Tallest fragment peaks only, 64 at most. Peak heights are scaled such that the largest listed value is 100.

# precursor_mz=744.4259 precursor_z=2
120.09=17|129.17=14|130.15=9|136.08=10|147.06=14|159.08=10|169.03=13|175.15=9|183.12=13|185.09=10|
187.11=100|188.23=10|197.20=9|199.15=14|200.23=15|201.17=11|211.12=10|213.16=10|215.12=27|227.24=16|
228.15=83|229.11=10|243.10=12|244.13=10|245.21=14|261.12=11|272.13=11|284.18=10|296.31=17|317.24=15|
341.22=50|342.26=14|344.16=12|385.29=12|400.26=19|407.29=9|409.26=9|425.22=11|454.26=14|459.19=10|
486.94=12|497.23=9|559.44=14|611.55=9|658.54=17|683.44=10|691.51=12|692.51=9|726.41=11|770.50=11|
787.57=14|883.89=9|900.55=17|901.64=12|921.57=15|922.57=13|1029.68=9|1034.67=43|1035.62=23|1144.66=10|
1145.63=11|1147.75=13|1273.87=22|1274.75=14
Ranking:
1) LNLIIDDGLNFIK, probability 99%
Modifications: none; Molecular formula: C69H114N16O20; Backbone bonds with an ion: 7 of 12; Source protein: Polyamine aminopropyltransferase (speE, P57305); Location: 134-146; Order taken from the database: L1-N2, G8-N10, F11-I12
Peak annotations: 120.09 imm(F); 129.17 y1-H2O; 147.06 y1; 200.23 a2; 211.12 b2-NH3; 228.15 b2; 243.10 y2-NH3; 341.22 b3; 407.29 y3; 454.26 b4; 691.51 y6; 921.57 y8; 1034.67 y9; 1035.62 y9 M+1; 1147.75 y10

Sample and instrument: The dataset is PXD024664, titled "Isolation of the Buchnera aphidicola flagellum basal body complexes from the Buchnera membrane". Origin (species): Buchnera aphidicola str. APS (Acyrthosiphon pisum). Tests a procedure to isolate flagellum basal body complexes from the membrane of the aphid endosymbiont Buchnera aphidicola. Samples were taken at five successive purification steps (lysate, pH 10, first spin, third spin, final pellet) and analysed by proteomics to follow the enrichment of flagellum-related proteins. Recorded for this sample: strain: APS (symbiont of Acyrthosiphon pisum); material: Buchnera cells isolated from pea aphids; host: Acyrthosiphon pisum line LSR1, 4th instar. The enzyme used for digestion was trypsin. These spectra were measured on Orbitrap Fusion. Low-resolution MS/MS; allow 0.5 m/z on fragment masses.